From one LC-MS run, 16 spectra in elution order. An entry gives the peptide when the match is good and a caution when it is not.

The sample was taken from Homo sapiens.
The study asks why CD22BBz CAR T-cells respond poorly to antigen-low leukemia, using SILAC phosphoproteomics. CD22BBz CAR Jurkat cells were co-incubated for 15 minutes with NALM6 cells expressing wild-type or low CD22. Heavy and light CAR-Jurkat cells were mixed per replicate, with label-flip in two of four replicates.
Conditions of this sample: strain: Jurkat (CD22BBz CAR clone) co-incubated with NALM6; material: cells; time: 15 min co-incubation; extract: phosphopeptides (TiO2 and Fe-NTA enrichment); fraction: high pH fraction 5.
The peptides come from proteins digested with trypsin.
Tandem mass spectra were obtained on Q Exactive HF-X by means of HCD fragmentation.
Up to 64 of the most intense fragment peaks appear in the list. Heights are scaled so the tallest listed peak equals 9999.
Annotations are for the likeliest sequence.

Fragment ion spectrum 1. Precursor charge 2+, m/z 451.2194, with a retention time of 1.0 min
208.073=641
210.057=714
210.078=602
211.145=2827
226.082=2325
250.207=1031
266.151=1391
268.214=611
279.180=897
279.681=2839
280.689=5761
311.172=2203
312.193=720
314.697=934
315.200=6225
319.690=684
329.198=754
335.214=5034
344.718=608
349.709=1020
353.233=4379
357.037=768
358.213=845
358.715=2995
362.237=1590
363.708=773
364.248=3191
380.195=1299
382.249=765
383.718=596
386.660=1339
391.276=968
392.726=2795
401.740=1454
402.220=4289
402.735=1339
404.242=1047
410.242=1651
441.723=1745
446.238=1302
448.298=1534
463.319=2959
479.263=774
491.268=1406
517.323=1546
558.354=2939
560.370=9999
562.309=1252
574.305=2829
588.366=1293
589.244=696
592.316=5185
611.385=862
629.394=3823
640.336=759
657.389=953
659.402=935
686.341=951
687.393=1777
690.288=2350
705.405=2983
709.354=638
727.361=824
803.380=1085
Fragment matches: 250.207 is y2, 280.689 is y5 2+, 311.172 is int. PVN, 315.200 is y6-H3PO4 2+, 358.715 is y7-H3PO4 2+, 364.248 is y3, 410.242 is int. PVNV, 463.319 is y4, 560.370 is y5, 629.394 is y6-H3PO4, 709.354 is y6-H2O, 727.361 is y6
Call: SSS(ph)PVNVK(+4)
Certainty: confident
Error: -1.5 ppm | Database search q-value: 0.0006 | From protein: Heterogeneous nuclear ribonucleoprotein U (HNRNPU, Q00839)

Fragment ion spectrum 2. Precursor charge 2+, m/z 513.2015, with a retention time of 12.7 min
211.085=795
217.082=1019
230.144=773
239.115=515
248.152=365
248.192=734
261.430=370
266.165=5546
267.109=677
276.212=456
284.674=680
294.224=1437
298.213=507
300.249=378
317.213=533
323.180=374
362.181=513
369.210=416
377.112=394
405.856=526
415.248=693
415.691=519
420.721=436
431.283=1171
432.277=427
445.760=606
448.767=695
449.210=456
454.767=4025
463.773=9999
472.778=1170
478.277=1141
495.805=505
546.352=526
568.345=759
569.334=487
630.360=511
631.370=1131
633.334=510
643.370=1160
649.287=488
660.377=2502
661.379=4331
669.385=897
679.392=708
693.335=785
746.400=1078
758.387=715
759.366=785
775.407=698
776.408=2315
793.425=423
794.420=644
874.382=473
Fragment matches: none
Call: no peptide assigned

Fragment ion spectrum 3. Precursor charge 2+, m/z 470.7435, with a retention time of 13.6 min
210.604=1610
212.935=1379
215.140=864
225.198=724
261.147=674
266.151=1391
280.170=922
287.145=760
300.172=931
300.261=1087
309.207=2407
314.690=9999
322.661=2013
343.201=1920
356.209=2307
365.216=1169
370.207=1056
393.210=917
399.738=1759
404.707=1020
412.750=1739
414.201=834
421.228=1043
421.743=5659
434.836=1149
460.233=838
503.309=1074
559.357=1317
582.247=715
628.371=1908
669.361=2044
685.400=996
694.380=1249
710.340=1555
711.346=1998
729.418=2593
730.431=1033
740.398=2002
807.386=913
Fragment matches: 215.140 is b2, 309.207 is y3, 314.690 is y6-H3PO4 2+, 365.216 is y7-H3PO4 2+, 414.201 is y7 2+, 559.357 is y5, 628.371 is y6-H3PO4, 729.418 is y7-H3PO4
Call: LTS(ph)HLGTK(+4)
Certainty: confident
Error: -0.4 ppm | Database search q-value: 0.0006 | From protein: Adenomatous polyposis coli protein (APC, P25054)

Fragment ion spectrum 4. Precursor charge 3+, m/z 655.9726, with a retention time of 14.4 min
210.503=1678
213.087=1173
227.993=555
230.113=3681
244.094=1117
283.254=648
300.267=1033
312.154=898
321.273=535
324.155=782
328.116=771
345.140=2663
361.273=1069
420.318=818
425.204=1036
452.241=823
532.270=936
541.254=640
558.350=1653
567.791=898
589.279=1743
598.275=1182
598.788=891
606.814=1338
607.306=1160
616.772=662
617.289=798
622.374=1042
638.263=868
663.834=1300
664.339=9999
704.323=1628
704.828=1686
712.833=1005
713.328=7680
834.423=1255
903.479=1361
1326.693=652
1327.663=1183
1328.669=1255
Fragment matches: 213.087 is b2-NH3, 230.113 is b2, 244.094 is int. QD, 283.254 is y2, 312.154 is int. DPV, 324.155 is int. PPE, 328.116 is b3-NH3, 345.140 is b3, 420.318 is y3, 425.204 is int. PPET, 452.241 is y8-H3PO4 2+, 622.374 is y5, 664.339 is y12-H3PO4 2+, 704.323 is y12-H2O 2+, 704.828 is y12-H2O 2+ 13C, 713.328 is y12 2+, 903.479 is y8-H3PO4, 1327.663 is y12-H3PO4, 1328.669 is y12-H3PO4 13C
Call: TQDPVPPETPS(ph)DSDHK(+4)K(+4)
Certainty: fairly confident
Error: -0.4 ppm | From protein: Mediator of RNA polymerase II transcription subunit 19 (MED19, A0JLT2)

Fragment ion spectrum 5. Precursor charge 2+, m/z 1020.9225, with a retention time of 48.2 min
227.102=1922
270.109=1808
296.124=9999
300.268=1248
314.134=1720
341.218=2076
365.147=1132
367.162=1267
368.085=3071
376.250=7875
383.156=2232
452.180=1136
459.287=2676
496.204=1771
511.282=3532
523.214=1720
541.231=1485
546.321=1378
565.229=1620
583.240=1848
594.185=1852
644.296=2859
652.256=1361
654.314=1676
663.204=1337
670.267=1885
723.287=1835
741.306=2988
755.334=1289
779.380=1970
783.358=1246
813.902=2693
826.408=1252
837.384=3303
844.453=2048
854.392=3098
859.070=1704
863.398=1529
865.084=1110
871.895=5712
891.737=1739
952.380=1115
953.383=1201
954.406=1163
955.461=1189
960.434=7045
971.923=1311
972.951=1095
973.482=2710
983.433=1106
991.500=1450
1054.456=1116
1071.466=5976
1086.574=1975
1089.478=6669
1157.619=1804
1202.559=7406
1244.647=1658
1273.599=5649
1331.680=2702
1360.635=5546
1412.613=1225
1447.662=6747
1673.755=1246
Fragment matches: 227.102 is int. PE, 270.109 is b3-H3PO4, 296.124 is int. PES-H2O, 314.134 is int. PES, 367.162 is b4-H3PO4, 368.085 is b3, 376.250 is y3, 459.287 is y4-H3PO4, 496.204 is b5-H3PO4, 546.321 is y5-H3PO4, 583.240 is b6-H3PO4, 594.185 is b5, 644.296 is y5, 663.204 is b6-H2O, 670.267 is b7-H3PO4, 741.306 is b8-H3PO4, 755.334 is y6-NH3, 837.384 is y15 2+, 854.392 is b9-H3PO4, 871.895 is y16-H3PO4 2+, 960.434 is y8, 983.433 is b10-H3PO4, 991.500 is y9-H3PO4, 1071.466 is y9-H2O, 1089.478 is y9, 1202.559 is y10, 1273.599 is y11, 1360.635 is y12, 1447.662 is y13, 1673.755 is y15
Call: AES(ph)PESSAIESTQST(ph)PQK(+4)
Certainty: fairly confident
Error: +1.4 ppm | From protein: Sister chromatid cohesion protein PDS5 homolog B (PDS5B, Q9NTI5)

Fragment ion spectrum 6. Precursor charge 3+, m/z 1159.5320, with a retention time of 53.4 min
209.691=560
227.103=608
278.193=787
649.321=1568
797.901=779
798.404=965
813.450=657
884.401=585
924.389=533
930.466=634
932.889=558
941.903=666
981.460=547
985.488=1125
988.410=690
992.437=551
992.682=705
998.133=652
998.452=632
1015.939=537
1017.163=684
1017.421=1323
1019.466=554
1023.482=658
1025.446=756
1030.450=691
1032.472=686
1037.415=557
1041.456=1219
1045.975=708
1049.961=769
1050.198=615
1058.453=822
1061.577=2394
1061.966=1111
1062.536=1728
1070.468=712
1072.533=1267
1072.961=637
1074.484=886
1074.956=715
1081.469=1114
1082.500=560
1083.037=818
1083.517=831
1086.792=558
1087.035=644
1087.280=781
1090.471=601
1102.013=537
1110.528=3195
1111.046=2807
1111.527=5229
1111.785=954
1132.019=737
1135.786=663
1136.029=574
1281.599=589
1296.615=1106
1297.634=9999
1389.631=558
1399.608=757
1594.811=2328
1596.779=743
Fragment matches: 649.321 is y12 2+, 797.901 is y15 2+, 798.404 is y15 2+ 13C, 813.450 is y7, 930.466 is b9, 932.889 is b18-H2O 2+, 941.903 is b18 2+, 985.488 is y9, 1072.533 is y10, 1081.469 is b21-H2O 2+, 1090.471 is b21 2+, 1297.634 is y12, 1594.811 is y15
Call: ENASTHASK(+4)S(ph)PDSVNGSEPSIPQSGDTQSFAQK(+4)
Certainty: doubtful
Also possible: ENAS(ph)THASK(+4)SPDSVNGSEPSIPQSGDTQSFAQK(+4) [doubtful]; ENASTHASK(+4)SPDS(ph)VNGSEPSIPQSGDTQSFAQK(+4) [doubtful]

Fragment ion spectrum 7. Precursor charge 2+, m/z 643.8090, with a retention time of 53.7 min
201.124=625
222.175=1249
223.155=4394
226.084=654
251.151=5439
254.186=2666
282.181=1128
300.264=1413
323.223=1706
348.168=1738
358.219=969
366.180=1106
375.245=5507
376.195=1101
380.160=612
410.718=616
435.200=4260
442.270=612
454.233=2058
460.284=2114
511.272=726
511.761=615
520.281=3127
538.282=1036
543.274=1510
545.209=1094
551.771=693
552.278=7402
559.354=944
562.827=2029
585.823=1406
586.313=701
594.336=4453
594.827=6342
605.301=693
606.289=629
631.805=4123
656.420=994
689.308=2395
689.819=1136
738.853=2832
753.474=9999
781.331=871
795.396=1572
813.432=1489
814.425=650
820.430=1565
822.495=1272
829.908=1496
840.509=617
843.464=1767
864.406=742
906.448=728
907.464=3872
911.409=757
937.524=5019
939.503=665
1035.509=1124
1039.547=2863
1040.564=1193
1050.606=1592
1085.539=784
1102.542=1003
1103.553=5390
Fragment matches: 222.175 is y2, 282.181 is b3-H3PO4, 323.223 is y3, 380.160 is b3, 410.718 is y7 2+, 442.270 is y4-H2O, 454.233 is y8 2+, 460.284 is y4, 538.282 is y10-H3PO4 2+, 559.354 is y5, 594.827 is prec-H3PO4 2+, 820.430 is y7, 843.464 is y8-CH4SO, 907.464 is y8
Call: LS(ph)VSNM(ox)VHTAK(+4)
Certainty: confident
Error: -0.4 ppm | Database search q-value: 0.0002 | From protein: Rab3 GTPase-activating protein catalytic subunit (RAB3GAP1, Q15042)

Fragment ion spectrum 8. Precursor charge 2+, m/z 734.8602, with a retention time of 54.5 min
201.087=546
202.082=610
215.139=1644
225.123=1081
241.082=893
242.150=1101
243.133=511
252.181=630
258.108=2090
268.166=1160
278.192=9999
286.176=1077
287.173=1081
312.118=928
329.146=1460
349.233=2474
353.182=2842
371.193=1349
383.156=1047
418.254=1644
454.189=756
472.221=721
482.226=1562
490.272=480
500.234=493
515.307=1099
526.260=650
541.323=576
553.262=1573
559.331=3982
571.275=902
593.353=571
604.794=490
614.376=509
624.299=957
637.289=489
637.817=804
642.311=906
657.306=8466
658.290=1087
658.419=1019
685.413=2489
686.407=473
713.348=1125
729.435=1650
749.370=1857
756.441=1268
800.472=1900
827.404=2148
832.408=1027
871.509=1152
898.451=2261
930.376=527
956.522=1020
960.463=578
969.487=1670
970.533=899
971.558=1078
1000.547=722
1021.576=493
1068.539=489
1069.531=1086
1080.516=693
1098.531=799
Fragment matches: 201.087 is int. EA, 215.139 is a2, 225.123 is b2-H2O, 242.150 is int. LQ, 243.133 is b2, 258.108 is int. QE, 268.166 is int. AVP, 278.192 is y2, 329.146 is int. QEA, 353.182 is b3-H2O, 371.193 is b3, 482.226 is b4-H2O, 500.234 is b4, 553.262 is b5-H2O, 559.331 is y5-H3PO4, 571.275 is b5, 604.794 is y11-H2O 2+, 624.299 is b6-H2O, 642.311 is b6, 657.306 is y5, 713.348 is b7, 729.435 is y7-H3PO4, 800.472 is y8-H3PO4, 827.404 is y7, 871.509 is y9-H3PO4, 898.451 is y8, 969.487 is y9, 1000.547 is y10-H3PO4, 1080.516 is y10-H2O, 1098.531 is y10
Call: ELQEAAAVPTT(ph)PR(+6)
Certainty: fairly confident
Also possible: ELQEAAAVPT(ph)TPR(+6) [doubtful]
Error: -0.5 ppm | From protein: Msx2-interacting protein (SPEN, Q96T58)

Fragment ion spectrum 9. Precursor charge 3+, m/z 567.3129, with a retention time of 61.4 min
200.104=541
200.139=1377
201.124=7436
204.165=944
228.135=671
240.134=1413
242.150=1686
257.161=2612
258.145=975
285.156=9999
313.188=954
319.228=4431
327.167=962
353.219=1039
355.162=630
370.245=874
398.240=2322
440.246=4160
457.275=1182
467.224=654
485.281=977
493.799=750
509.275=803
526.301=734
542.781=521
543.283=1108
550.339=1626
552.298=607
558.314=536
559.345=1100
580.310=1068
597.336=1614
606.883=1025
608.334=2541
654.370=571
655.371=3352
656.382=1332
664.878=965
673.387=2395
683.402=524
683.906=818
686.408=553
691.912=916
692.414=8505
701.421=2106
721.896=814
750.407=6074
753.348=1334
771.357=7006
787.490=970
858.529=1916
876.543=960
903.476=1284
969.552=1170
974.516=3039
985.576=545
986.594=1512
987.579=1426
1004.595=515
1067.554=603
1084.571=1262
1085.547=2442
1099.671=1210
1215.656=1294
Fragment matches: 200.104 is int. QA, 200.139 is int. NI-CO, 201.124 is b2, 204.165 is y2-H2O, 228.135 is int. NI, 240.134 is b3-H2O, 242.150 is int. LQ, 258.145 is b3, 285.156 is int. LGN, 313.188 is int. LQA, 319.228 is y3, 355.162 is b4-NH3, 398.240 is int. LGNI, 542.781 is y10-H2O 2+, 543.283 is y10-NH3 2+, 559.345 is y11-H3PO4 2+, 608.334 is y11 2+, 664.878 is y12 2+, 673.387 is y7-H3PO4, 701.421 is y14-H3PO4 2+, 721.896 is y13 2+, 750.407 is y14 2+, 753.348 is y7-H2O, 771.357 is y7, 876.543 is y9-H3PO4, 903.476 is y8, 974.516 is y9, 1004.595 is y10-H3PO4, 1084.571 is y10-H2O, 1085.547 is y10-NH3, 1215.656 is y11
Call: SLGNILQAK(+4)PTSS(ph)PAK(+4)
Certainty: leaning
Also possible: SLGNILQAK(+4)PTS(ph)SPAK(+4) [doubtful]
From protein: Treacle protein (TCOF1, Q13428)

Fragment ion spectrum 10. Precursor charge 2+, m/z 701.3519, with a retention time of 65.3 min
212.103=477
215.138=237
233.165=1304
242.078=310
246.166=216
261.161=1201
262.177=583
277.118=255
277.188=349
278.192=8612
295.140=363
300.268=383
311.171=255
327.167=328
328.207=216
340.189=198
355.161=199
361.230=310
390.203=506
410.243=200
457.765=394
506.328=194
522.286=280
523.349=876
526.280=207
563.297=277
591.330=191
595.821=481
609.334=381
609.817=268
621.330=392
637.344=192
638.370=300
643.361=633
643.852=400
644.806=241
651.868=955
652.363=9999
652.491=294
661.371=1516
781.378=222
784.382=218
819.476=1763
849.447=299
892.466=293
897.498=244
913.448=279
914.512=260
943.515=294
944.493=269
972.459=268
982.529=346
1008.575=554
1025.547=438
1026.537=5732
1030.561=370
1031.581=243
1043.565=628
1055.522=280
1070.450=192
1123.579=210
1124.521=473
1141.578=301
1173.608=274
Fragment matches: 233.165 is a2, 261.161 is b2, 277.118 is int. FE, 278.192 is y2, 361.230 is y3-H3PO4, 390.203 is b3, 457.765 is y7-H3PO4 2+, 522.286 is y8-H3PO4 2+, 523.349 is y4-H3PO4, 595.821 is y9-H3PO4 2+, 621.330 is y4, 638.370 is y5-H3PO4, 644.806 is y9 2+, 652.363 is prec-H3PO4 2+, 781.378 is b6, 849.447 is y6, 914.512 is y7-H3PO4, 943.515 is b7, 1026.537 is b8-H3PO4, 1043.565 is y8-H3PO4, 1123.579 is b9-H3PO4, 1124.521 is b8
Call: IFEYLDR(+6)T(ph)PR(+6)
Certainty: confident
Error: +0.0 ppm | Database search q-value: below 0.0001 | From protein: Antigen peptide transporter 1 (TAP1, Q03518)

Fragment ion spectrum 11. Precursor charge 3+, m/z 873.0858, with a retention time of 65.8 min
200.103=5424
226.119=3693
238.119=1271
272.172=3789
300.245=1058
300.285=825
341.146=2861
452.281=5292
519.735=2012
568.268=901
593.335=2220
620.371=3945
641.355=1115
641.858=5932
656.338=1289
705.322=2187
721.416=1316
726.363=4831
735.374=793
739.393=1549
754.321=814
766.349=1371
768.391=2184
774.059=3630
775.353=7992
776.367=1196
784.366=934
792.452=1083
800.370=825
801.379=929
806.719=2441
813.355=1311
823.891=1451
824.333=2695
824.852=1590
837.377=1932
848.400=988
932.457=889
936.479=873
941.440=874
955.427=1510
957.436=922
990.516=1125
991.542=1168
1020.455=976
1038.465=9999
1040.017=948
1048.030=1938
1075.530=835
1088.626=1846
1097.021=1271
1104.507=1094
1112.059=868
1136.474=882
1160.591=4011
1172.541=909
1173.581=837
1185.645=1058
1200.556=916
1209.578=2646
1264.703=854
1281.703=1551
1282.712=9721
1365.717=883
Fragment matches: 200.103 is b2, 226.119 is int. APG, 341.146 is int. PQD, 452.281 is y4, 593.335 is y12 2+, 620.371 is y6, 641.858 is y13 2+, 721.416 is y7, 792.452 is y8, 806.719 is y23 3+, 990.516 is y20-H3PO4 2+, 991.542 is y10, 1048.030 is y21-H3PO4 2+, 1097.021 is y21 2+, 1112.059 is y22-H3PO4 2+, 1160.591 is y23-H3PO4 2+, 1185.645 is y12, 1200.556 is y23-H2O 2+, 1209.578 is y23 2+, 1264.703 is y13-H2O, 1282.712 is y13
Call: AQPQDS(ph)ATFAHTPPPAQATPAPGFK(+4)
Certainty: tentative
Also possible: AQPQDSAT(ph)FAHTPPPAQATPAPGFK(+4) [doubtful]; AQPQDSATFAHT(ph)PPPAQATPAPGFK(+4) [doubtful]
From protein: Histone-lysine N-methyltransferase SETD1B (SETD1B, Q9UPS6)

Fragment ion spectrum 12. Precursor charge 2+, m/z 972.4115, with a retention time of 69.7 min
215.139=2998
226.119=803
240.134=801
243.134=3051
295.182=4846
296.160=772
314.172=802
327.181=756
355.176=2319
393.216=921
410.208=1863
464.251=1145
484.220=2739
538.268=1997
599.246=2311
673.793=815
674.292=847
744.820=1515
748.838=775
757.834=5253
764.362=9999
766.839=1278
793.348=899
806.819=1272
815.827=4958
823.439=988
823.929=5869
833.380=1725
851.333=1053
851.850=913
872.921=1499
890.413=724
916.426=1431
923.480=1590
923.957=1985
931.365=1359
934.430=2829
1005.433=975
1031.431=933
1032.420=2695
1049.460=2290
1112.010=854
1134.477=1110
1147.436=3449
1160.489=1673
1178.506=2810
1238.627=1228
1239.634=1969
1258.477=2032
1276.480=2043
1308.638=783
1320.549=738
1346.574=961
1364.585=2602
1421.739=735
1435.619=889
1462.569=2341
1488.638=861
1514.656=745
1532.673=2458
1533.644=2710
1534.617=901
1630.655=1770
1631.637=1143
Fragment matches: 215.139 is a2, 240.134 is int. APA, 243.134 is b2, 295.182 is y2, 296.160 is b3-H2O, 314.172 is b3, 355.176 is int. PAW, 393.216 is b4-H2O, 410.208 is y3, 464.251 is b5-H2O, 484.220 is int. PAWE, 538.268 is y4, 599.246 is int. PAWED, 764.362 is y6, 766.839 is y13-H3PO4 2+, 806.819 is y13-H2O 2+, 815.827 is y13 2+, 833.380 is y7-H3PO4, 931.365 is y7, 934.430 is y8-H3PO4, 1032.420 is y8, 1049.460 is y9-H3PO4, 1147.436 is y9, 1178.506 is y10-H3PO4, 1258.477 is y10-H2O, 1276.480 is y10, 1364.585 is y11-H3PO4, 1435.619 is y12-H3PO4, 1462.569 is y11, 1532.673 is y13-H3PO4, 1534.617 is b13, 1630.655 is y13, 1631.637 is b14-H2O
Call: ELAPAWEDTS(ph)PEQDNR(+6)
Certainty: confident
Error: +2.2 ppm | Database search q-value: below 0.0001 | From protein: Microtubule-associated protein 1A (MAP1A, P78559)

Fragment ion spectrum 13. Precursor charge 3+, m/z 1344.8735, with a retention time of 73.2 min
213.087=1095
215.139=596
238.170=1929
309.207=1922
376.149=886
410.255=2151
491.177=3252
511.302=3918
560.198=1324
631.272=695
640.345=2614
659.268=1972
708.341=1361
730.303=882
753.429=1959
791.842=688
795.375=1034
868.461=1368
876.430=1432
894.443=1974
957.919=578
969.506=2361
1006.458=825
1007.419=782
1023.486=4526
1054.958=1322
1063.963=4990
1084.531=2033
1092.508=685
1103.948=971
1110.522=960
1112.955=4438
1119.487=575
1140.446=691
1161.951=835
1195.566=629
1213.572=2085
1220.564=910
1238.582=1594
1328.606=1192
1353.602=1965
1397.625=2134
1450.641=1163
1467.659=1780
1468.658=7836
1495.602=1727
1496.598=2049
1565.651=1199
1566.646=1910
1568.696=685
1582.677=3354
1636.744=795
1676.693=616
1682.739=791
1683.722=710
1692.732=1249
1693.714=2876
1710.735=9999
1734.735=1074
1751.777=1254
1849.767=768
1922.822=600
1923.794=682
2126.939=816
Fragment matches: 213.087 is int. PD, 215.139 is b2, 238.170 is y2, 309.207 is y3, 376.149 is int. PDY, 410.255 is y4, 491.177 is int. PDYD, 511.302 is y5, 640.345 is y6, 708.341 is b6, 753.429 is y7, 791.842 is b14 2+, 795.375 is b7, 868.461 is y8, 876.430 is b8-H2O, 894.443 is b8, 969.506 is y9, 1006.458 is b9-NH3, 1023.486 is b9, 1084.531 is y10, 1092.508 is b10-H2O, 1110.522 is b10, 1112.955 is y20-H3PO4 2+, 1161.951 is y20 2+, 1195.566 is y11-H2O, 1213.572 is y11, 1220.564 is b11-H2O, 1238.582 is b11, 1328.606 is y12, 1353.602 is b12, 1397.625 is y13-H3PO4, 1467.659 is b13, 1468.658 is y14-H3PO4, 1495.602 is y13, 1496.598 is y13 13C, 1565.651 is b14-NH3, 1566.646 is y14, 1582.677 is b14, 1682.739 is a15, 1692.732 is b15-H2O, 1693.714 is b15-NH3, 1710.735 is b15, 1734.735 is y16-H3PO4, 1849.767 is y17-H3PO4, 1922.822 is b17
Call: TINNQHSVESQDNDQPDYDS(ph)VAS(ph)DEDTDLETTASK(+4)
Certainty: fairly confident
Error: +2.3 ppm | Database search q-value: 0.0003 | From protein: ARF GTPase-activating protein GIT2 (GIT2, Q14161)

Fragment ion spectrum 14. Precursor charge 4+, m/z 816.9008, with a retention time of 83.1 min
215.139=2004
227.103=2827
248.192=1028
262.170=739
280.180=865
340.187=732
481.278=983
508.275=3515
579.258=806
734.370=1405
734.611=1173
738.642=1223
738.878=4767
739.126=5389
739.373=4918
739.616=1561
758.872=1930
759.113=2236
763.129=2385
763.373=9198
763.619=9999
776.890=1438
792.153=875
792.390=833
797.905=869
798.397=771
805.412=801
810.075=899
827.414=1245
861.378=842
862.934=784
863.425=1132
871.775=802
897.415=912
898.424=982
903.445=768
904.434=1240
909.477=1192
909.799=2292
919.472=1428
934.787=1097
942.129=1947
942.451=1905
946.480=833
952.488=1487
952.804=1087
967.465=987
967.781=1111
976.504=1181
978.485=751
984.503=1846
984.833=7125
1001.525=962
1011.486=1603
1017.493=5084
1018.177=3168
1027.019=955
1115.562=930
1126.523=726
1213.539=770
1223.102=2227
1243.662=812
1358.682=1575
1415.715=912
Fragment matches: 215.139 is b2, 262.170 is y2-H2O, 280.180 is y2, 508.275 is y4, 763.373 is y27 4+, 763.619 is y27 4+ 13C, 797.905 is y15-H3PO4 2+, 861.378 is y7, 904.434 is y24 3+, 942.129 is y25 3+, 1017.493 is y27 3+, 1115.562 is y10-H3PO4, 1213.539 is y10
Call: TIPELSVR(+6)PSELEDGHTALNTHSVS(ph)PMEK(+4)
Certainty: doubtful
Also possible: TIPELSVR(+6)PSELEDGHTALNTHS(ph)VSPMEK(+4) [doubtful]

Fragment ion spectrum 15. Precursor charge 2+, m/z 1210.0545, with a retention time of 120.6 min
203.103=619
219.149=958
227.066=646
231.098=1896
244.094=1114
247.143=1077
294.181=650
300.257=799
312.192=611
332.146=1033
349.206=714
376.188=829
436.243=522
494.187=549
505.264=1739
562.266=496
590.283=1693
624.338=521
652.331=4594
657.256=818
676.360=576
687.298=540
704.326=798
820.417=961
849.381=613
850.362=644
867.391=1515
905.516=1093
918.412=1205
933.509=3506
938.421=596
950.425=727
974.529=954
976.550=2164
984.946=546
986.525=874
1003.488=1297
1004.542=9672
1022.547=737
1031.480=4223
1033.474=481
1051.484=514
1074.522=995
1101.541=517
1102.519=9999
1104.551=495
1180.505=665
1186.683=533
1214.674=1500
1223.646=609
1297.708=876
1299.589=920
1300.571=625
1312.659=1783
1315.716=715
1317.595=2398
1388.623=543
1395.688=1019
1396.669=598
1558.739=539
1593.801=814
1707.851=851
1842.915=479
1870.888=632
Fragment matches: 203.103 is int. TT, 231.098 is y2-H2O, 294.181 is int. PLT-H2O, 312.192 is int. PLT, 332.146 is y3-H2O, 349.206 is b2, 436.243 is b3, 494.187 is int. TYDN, 505.264 is b4-H3PO4, 590.283 is int. PLTYD, 652.331 is b5-H3PO4, 704.326 is int. PLTYDN, 820.417 is b7-H3PO4, 918.412 is b7, 933.509 is b8-H3PO4, 984.946 is b16 2+, 1003.488 is a8, 1004.542 is b9-H3PO4, 1031.480 is b8, 1074.522 is a9, 1101.541 is b19-H3PO4 2+, 1102.519 is b9, 1214.674 is b11-H3PO4, 1299.589 is y11-H2O, 1300.571 is y11-NH3, 1312.659 is b11, 1315.716 is b12-H3PO4, 1317.595 is y11, 1388.623 is y12, 1395.688 is b12-H2O, 1396.669 is b12-NH3, 1558.739 is b13-H2O, 1593.801 is b14-H3PO4, 1707.851 is b15-H3PO4, 1870.888 is b16-H3PO4
Call: R(+6)WSS(ph)FPALAPLTYDNYTTET
Certainty: fairly confident
Also possible: R(+6)WS(ph)SFPALAPLTYDNYTTET [doubtful]
Error: +2.8 ppm | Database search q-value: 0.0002 | From protein: Isoform 2 of Dual specificity protein phosphatase 22 (DUSP22, Q9NRW4-2)

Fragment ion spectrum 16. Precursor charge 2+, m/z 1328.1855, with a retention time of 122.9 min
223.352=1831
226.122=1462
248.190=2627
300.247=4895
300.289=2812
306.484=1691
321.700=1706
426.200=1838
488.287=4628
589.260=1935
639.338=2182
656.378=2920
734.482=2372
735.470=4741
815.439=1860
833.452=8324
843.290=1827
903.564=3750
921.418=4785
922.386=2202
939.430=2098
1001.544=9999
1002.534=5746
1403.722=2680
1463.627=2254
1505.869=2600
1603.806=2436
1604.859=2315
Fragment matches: 248.190 is y2, 426.200 is b5-H2O, 589.260 is b6-H2O, 639.338 is y5, 735.470 is y7-H3PO4, 815.439 is y7-H2O, 833.452 is y7, 903.564 is y9-H3PO4, 921.418 is b9-H2O, 922.386 is b9-NH3, 939.430 is b9, 1001.544 is y9, 1403.722 is y13, 1505.869 is y15-H3PO4
Call: EGSGLYFNAIISTSTIPAPPPIT(ph)PK(+4)
Certainty: fairly confident
Error: +0.7 ppm | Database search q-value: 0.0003 | From protein: Mitotic deacetylase-associated SANT domain protein (MIDEAS, Q6PJG2)